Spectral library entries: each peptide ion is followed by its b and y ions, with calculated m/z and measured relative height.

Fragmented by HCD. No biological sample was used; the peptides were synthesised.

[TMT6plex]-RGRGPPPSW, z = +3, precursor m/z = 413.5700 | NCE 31
193.639 50 b(1)++
205.097 600 y(1)+
292.129 150 y(2)+
300.201 150 b(3)++
328.711 200 b(4)++
377.238 100 b(5)++
389.182 150 y(3)+
425.764 600 b(6)++
474.290 300 b(7)++
486.235 200 y(4)+
517.806 999 b(8)++
583.287 150 y(5)+
656.415 50 b(4)+

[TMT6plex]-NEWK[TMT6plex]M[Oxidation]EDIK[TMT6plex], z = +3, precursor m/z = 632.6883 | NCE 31
344.213 165 b(1)+
376.276 247 y(1)+
440.736 41 y(5)++
473.256 350 b(2)+
489.360 999 y(2)+
508.800 319 b(4)++
582.318 165 b(5)++
619.365 72 y(6)++
646.839 134 b(6)++
659.335 51 b(3)+
704.353 947 b(7)++
712.405 319 y(7)++
733.429 134 y(4)+
760.895 72 b(8)++
776.926 113 y(8)++
880.465 93 y(5)+
1520.782 51 b(8)+

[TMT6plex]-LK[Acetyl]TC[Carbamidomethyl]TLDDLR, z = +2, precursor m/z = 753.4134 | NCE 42
175.119 340 y(1)+
288.203 999 y(2)+
343.254 150 b(1)+
403.230 130 y(3)+
513.360 150 b(2)+
614.407 90 b(3)+
732.389 10 y(6)+
774.438 40 b(4)+
875.486 30 b(5)+
993.467 20 y(8)+
1103.597 20 b(7)+
1163.573 10 y(9)+
1218.624 30 b(8)+

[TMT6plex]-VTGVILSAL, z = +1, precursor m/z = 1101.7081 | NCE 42
203.139 10 y(2)+
329.239 470 b(1)+
430.286 290 b(2)+
487.308 999 b(3)+
586.376 599 b(4)+
699.460 150 b(5)+
812.544 30 b(6)+

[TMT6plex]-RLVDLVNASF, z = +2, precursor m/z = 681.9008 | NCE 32
166.086 120 y(1)+
253.118 180 y(2)+
324.155 20 y(3)+
386.271 20 b(1)+
413.771 110 b(5)++
438.198 20 y(4)+
463.305 190 b(6)++
520.327 999 b(7)++
555.845 639 b(8)++
598.424 30 b(3)+
599.361 460 b(9)++
650.351 20 y(6)+
713.451 210 b(4)+
826.535 120 b(5)+
925.603 160 b(6)+
1039.646 150 b(7)+
1110.683 90 b(8)+
1197.715 30 b(9)+

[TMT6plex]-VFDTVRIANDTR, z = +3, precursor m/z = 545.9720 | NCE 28
175.119 90 y(1)+
276.167 959 y(2)+
329.239 50 b(1)+
474.279 40 b(6)++
476.307 20 b(2)+
505.237 20 y(4)+
523.291 150 y(9)++
566.340 10 b(8)++
576.274 40 y(5)+
591.334 200 b(3)+
623.361 30 b(9)++
654.339 20 y(11)++
680.875 999 b(10)++
689.358 40 y(6)+
692.382 70 b(4)+
731.399 30 b(11)++
791.450 20 b(5)+

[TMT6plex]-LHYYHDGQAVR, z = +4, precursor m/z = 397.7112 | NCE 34
175.119 636 y(1)+
240.660 272 b(2)++
274.187 418 y(2)+
315.171 272 b(5)+++
322.192 145 b(3)++
343.254 999 b(1)+
345.224 799 y(3)+
353.513 236 b(6)+++
372.521 164 b(7)+++
391.699 254 y(7)++
403.724 54 b(4)++
415.207 18 b(8)+++
415.863 18 y(10)+++
472.253 145 b(5)++
473.283 182 y(4)+
480.313 726 b(2)+
529.766 182 b(6)++
530.305 327 y(5)+
554.762 18 y(9)++
558.277 164 b(7)++
622.307 36 b(8)++
643.377 381 b(3)+
645.331 254 y(6)+
782.390 73 y(7)+
806.440 309 b(4)+

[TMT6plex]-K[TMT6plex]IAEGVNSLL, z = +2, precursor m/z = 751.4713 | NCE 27
245.186 40 y(2)+
446.261 20 y(4)+
479.310 40 b(5)++
528.845 130 b(6)++
585.866 290 b(7)++
587.428 30 b(1)+
629.382 819 b(8)++
685.924 999 b(9)++
700.512 30 b(2)+
771.549 30 b(3)+
900.592 30 b(4)+
957.613 10 b(5)+
1056.682 50 b(6)+
1170.725 20 b(7)+
1257.757 10 b(8)+

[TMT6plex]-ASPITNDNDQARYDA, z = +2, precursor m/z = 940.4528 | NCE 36
301.207 999 b(1)+
388.239 899 b(2)+
485.292 50 b(3)+
524.246 80 y(4)+
595.283 120 y(5)+
598.376 360 b(4)+
699.424 160 b(5)+
723.342 649 y(6)+
756.884 150 b(12)++
813.467 70 b(6)+
838.369 60 y(7)+
895.929 220 b(14)++
928.494 280 b(7)+
952.412 470 y(8)+
1042.537 40 b(8)+
1067.439 60 y(9)+
1157.564 220 b(9)+
1282.529 130 y(11)+
1285.622 80 b(10)+
1492.666 170 y(13)+
1579.698 100 y(14)+

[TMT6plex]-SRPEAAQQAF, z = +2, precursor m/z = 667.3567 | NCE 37
166.086 180 y(1)+
237.123 80 y(2)+
365.182 10 y(3)+
385.722 40 b(5)++
421.240 90 b(6)++
473.303 60 b(2)+
485.269 470 b(7)++
549.299 999 b(8)++
584.817 310 b(9)++
699.399 60 b(4)+
770.436 50 b(5)+
841.473 120 b(6)+
861.410 10 y(8)+
969.531 270 b(7)+
1097.590 60 b(8)+
1168.627 20 b(9)+

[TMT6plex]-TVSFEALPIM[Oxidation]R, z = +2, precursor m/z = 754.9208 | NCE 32
175.119 330 y(1)+
331.218 440 b(1)+
430.286 330 b(2)+
517.318 210 b(3)+
532.291 100 y(4)+
645.375 30 y(5)+
664.387 130 b(4)+
716.412 90 y(6)+
793.429 450 b(5)+
845.455 40 y(7)+
864.466 729 b(6)+
977.551 999 b(7)+
992.523 50 y(8)+
1074.603 40 b(8)+
1079.555 110 y(9)+
1178.624 70 y(10)+
1187.687 100 b(9)+
1334.723 30 b(10)+